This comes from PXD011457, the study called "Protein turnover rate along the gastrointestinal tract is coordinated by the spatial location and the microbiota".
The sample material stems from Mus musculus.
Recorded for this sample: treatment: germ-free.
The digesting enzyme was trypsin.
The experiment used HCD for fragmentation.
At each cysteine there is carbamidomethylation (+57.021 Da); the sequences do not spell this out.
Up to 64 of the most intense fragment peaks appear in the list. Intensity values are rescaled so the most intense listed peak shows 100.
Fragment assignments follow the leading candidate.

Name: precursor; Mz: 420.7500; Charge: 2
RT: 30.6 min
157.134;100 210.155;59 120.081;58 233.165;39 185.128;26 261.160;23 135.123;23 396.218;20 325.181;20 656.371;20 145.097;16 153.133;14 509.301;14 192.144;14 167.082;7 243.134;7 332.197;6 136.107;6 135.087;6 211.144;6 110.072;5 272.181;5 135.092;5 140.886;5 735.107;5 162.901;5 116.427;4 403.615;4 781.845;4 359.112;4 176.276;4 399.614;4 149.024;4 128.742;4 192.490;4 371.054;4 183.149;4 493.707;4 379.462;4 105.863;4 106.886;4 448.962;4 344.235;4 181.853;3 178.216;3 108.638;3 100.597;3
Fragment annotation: y(1) 153.133, y(2) 210.155, y(3) 325.181, y(4) 396.218, y(5) 509.301, y(6) 656.371, b(2) 185.128, b(3) 332.197, y(1)-H2O 135.123, y(1)-NH3 136.107, y(2)-H2O 192.144, a(2) 157.134, IF-CO internal 233.165, IF internal 261.160, immonium F 120.081
Match: AIFLADGK(+6.02)
Certainty: secure, 99%
Mods: a heavy SILAC label on K8
Precursor error: +0.7 ppm
Backbone bonds with an ion: 6 of 7
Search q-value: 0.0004
Species: Mus musculus
Measured neutral mass: 839.485 Da